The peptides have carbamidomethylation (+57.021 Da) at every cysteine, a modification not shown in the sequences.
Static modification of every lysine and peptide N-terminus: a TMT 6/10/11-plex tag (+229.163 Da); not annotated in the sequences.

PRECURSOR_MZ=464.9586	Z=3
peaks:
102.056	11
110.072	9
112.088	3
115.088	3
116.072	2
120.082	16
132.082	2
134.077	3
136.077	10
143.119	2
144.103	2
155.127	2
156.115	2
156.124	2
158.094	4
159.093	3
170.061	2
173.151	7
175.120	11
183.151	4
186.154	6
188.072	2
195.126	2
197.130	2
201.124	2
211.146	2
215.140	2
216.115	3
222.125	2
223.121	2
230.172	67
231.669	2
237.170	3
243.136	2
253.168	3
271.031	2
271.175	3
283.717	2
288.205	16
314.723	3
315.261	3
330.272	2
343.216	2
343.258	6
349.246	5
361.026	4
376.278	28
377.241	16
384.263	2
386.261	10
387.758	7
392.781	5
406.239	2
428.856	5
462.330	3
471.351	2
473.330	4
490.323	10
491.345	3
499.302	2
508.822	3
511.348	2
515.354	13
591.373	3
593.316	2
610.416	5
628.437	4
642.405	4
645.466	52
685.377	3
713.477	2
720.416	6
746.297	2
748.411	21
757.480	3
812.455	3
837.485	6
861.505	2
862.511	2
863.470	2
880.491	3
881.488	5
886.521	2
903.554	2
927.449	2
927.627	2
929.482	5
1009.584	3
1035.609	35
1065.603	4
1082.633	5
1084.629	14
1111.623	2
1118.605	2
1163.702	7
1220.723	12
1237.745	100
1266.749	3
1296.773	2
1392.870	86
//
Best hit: FIEELRK - 0.98
PTMs: only the fixed ones
Molecular formula: C59[13C]8H111N13[15N]2O16
Mass error: -0.2 ppm
Matched intensity: 47%
Termini: one end was not made by the enzyme
Assignments: 102.06 is immonium E, 112.09 is immonium R-NH3, 120.08 is immonium F, 230.17 is tag ion, 314.72 is y(3)-NH3++, 349.25 is a(1)+, 376.28 is y(1)+, 377.24 is b(1)+, 387.76 is y(4)++, 462.33 is a(2)+, 490.32 is b(2)+, 508.82 is y(6)++, 515.35 is y(2)-NH3+, 591.37 is a(3)+, 628.44 is y(3)-NH3+, 645.47 is y(3)+, 720.42 is a(4)+, 748.41 is b(4)+, 757.48 is y(4)-NH3+, 861.51 is b(5)+, 862.51 is b(5)+ iso1, 886.52 is y(5)-NH3+, 903.55 is y(5)+, 1392.87 is parent+

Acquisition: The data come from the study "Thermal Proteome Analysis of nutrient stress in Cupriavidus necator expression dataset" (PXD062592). The sample was taken from Cupriavidus necator H16. Sample conditions: strain: H16; material: cells. Proteolysis was carried out with trypsin. The mass spectrometer used for acquisition was Q Exactive. Fragments with a clear isotope pattern were recalculated as singly charged ions.